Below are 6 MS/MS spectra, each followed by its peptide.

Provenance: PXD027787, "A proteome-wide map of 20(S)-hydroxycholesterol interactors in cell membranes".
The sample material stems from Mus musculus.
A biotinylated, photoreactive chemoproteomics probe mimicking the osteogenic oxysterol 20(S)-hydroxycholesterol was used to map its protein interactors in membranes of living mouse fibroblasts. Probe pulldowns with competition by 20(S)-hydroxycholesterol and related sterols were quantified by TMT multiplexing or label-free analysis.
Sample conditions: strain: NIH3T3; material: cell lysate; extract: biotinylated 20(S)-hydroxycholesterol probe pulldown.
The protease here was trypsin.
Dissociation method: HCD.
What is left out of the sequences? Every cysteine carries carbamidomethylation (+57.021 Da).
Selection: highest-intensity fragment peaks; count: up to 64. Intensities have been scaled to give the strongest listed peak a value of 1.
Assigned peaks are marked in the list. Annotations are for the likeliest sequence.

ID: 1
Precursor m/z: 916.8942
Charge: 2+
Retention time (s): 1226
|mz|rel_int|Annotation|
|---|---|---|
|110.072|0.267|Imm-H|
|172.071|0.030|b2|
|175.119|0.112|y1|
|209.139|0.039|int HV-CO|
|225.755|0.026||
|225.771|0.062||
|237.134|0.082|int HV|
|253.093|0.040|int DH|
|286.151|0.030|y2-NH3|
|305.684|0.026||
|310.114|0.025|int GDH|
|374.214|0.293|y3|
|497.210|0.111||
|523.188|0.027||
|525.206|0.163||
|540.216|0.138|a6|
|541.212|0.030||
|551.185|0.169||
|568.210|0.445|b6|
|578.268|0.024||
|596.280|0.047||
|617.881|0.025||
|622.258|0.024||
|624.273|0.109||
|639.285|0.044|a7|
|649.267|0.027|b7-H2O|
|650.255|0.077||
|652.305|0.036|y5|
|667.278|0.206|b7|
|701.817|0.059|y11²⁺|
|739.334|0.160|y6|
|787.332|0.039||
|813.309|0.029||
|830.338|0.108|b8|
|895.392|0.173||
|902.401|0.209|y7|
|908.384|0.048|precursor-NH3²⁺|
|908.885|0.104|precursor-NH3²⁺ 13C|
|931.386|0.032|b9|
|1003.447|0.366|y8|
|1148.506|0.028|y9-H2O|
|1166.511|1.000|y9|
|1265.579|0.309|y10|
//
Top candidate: [+43.0058]-GASGDHVYTYSYDAQR (85%)
Elemental formula: C78H109N23O29
Bonds covered: 10 of 15

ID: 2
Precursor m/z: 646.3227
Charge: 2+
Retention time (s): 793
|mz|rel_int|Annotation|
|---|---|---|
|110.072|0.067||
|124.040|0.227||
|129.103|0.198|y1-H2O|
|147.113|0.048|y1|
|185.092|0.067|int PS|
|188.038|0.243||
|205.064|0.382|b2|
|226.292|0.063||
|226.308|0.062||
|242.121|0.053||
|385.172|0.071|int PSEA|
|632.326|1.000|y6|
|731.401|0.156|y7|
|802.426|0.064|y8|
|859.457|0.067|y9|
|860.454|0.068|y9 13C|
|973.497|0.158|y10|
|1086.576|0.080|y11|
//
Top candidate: GM[+15.9949]LNGAVPSEATK isolated at M+1 (99%)
Elemental formula: C53H91N15O20S
Bonds covered: 7 of 12

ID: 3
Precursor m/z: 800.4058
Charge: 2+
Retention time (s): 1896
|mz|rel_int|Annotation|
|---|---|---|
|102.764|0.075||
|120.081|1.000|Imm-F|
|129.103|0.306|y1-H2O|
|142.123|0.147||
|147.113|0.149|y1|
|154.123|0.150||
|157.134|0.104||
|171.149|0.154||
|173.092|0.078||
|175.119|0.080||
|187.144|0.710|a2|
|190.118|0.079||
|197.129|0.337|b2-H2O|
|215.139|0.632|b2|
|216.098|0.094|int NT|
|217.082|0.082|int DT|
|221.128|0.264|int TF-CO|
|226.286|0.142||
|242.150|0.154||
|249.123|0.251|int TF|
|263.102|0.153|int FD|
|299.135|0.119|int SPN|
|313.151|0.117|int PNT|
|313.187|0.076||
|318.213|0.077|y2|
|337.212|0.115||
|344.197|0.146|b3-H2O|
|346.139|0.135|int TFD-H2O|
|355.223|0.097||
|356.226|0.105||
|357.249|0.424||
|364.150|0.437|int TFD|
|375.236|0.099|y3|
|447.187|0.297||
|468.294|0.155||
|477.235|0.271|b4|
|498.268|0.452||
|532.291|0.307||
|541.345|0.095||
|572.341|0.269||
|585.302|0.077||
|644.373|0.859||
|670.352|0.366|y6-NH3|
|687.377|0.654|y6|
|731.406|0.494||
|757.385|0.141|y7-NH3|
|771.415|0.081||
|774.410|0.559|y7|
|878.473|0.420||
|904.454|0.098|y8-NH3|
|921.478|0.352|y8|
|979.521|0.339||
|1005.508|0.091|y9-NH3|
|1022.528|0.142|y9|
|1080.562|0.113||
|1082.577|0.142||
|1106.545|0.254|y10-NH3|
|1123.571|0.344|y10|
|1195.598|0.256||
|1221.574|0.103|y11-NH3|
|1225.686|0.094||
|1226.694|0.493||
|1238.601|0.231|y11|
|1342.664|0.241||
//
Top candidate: LTFDTTFSPNTGK[+43.0058]K (90%)
Elemental formula: C71H110N18O24
Bonds covered: 10 of 13

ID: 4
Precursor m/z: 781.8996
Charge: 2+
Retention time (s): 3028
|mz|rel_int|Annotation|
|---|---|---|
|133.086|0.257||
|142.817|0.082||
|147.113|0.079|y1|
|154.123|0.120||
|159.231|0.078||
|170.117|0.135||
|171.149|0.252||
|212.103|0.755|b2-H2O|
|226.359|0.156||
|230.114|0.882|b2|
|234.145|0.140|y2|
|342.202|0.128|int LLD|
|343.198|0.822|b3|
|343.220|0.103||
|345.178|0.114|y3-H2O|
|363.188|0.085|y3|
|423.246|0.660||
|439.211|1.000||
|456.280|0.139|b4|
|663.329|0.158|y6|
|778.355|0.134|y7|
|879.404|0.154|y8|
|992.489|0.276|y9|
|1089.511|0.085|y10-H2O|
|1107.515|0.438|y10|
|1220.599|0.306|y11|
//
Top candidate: [+43.0058]-SVLLDLTDSNVESK (90%)
Elemental formula: C65H111N17O27
Bonds covered: 10 of 13

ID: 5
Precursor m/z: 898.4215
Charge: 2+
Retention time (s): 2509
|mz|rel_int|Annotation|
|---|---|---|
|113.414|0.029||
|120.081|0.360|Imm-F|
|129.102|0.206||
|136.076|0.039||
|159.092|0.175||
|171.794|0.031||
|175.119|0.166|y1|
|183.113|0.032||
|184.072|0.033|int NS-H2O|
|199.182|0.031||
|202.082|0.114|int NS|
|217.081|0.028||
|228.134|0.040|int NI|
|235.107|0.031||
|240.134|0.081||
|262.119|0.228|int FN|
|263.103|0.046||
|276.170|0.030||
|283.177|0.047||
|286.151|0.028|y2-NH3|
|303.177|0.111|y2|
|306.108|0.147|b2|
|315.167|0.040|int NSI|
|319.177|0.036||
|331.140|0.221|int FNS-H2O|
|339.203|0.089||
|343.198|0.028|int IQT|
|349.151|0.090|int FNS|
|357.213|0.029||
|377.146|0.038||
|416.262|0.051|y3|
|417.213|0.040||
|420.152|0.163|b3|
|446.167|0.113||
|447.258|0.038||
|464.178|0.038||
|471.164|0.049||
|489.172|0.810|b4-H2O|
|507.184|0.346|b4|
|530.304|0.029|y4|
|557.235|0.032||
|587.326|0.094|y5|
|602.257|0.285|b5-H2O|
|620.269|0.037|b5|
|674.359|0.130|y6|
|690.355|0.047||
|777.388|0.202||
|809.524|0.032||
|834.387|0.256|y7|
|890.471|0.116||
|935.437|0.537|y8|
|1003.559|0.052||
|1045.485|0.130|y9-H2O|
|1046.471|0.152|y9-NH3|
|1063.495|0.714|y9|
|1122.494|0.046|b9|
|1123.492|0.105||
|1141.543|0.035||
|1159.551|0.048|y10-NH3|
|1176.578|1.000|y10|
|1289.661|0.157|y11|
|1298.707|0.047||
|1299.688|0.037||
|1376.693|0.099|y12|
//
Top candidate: [+43.0058]-DFNSIIQTCSGNIQR (85%)
Elemental formula: C73H118N24O27S
Bonds covered: 13 of 14

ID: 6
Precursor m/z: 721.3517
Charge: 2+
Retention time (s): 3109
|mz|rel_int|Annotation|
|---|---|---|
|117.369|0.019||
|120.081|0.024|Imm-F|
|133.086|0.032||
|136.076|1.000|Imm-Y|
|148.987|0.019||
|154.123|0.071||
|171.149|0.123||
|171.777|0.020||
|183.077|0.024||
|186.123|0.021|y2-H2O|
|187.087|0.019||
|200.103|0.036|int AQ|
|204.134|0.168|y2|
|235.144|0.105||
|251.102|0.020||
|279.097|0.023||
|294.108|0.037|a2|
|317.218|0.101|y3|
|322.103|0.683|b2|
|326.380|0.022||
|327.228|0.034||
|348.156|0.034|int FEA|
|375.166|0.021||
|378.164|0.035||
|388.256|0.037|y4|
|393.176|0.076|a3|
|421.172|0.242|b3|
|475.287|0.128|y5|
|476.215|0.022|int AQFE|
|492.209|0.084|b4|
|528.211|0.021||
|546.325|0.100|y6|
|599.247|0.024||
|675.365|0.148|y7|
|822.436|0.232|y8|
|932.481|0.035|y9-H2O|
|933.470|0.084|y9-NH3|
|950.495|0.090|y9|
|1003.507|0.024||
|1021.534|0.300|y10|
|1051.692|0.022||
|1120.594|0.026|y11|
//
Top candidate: [+43.0058]-DYVAQFEASALGK (85%)
Elemental formula: C64H96N16O22
Bonds covered: 10 of 12